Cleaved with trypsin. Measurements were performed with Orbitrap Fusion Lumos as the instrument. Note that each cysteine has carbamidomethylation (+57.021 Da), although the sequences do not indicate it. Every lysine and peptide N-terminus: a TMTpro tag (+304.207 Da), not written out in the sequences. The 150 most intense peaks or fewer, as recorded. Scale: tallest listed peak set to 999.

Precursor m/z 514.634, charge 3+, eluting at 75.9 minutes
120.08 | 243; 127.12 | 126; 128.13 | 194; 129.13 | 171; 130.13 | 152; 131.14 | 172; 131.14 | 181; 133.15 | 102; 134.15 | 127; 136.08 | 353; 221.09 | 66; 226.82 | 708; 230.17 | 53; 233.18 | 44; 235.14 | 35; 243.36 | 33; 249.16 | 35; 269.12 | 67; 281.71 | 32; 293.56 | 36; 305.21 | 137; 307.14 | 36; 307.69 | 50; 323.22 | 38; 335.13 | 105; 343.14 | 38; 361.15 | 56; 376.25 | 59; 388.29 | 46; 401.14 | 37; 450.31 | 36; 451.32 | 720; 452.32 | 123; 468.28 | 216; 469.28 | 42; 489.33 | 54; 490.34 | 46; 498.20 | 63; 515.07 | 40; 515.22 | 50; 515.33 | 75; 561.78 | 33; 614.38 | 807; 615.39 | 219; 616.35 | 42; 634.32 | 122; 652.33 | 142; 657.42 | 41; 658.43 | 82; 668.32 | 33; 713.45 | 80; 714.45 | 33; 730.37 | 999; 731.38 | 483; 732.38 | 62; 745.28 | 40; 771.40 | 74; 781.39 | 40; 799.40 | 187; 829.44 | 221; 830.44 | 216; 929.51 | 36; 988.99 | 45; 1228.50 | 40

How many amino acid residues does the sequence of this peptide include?
It contains 7 residues.

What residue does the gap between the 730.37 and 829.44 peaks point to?
Gap of 99.07 observed, consistent with residue mass 99.07 for valine (V).

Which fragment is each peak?
120.08: immonium F | 127.12: reporter | 128.13: reporter | 129.13: reporter | 130.13: reporter | 131.14: reporter | 131.14: reporter | 133.15: reporter | 134.15: reporter | 136.08: immonium Y | 305.21: whole tag | 307.69: y2++ | 451.32: y1 | 452.32: y1 13C | 468.28: b1 | 469.28: b1 13C | 614.38: y2 | 713.45: y3 | 714.45: y3 13C | 730.37: b3 | 731.38: b3 13C | 732.38: b3 13C2 | 829.44: b4 | 830.44: b4 13C

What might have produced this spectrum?
YFDVVYK [90%]

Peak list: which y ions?
y1, y2 and y3.